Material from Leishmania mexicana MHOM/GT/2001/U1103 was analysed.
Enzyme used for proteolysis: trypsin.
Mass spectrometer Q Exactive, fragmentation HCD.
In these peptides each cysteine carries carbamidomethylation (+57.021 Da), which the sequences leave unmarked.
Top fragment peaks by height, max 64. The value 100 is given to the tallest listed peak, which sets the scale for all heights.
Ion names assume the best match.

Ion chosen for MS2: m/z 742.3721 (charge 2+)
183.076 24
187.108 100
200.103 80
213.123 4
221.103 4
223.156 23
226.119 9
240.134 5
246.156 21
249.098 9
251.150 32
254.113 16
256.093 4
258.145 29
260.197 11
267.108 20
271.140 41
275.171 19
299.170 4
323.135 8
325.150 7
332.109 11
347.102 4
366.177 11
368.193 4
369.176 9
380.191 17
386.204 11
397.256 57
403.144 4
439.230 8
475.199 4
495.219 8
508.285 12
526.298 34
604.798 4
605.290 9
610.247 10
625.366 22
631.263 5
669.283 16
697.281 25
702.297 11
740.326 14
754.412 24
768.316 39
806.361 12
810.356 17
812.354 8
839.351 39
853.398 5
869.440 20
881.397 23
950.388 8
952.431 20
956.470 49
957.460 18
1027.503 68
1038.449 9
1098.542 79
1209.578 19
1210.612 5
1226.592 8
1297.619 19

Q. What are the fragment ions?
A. 260.20 is y2 +IK, 397.26 is y3 +H, 526.30 is y4 +E, 625.37 is y5 +V, 754.41 is y6 +E, 869.44 is y7 +D, 956.47 is y8 +S, 1027.50 is y9 +A, 1098.54 is y10 +A, 1226.59 is y11 +Q, 187.11 is b2 +SV, 258.15 is b3 +A, 386.20 is b4 +Q, 508.29 is y4-H2O, 1209.58 is y11-NH3, 604.80 is y11-H2O++, 605.29 is y11-NH3++, 240.13 is b3-H2O, 368.19 is b4-H2O, 369.18 is b4-NH3, 439.23 is b5-H2O, 200.10 is internal AQ, 223.16 is internal HI-CO, 249.10 is internal EH-H2O, 251.15 is internal HI, 267.11 is internal EH, 271.14 is internal AQA, 299.17 is internal VAQ, 332.11 is internal SDE, 366.18 is internal VEH, 380.19 is internal EHI, 403.14 is internal ASDE, 495.22 is internal EVEH

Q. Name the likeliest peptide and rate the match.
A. SVAQAASDEVEHIK
Match confidence: 99%

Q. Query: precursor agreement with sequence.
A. The m/z calculates to 742.3730, so the error is -1.2 ppm.

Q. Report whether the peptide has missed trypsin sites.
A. No missed sites.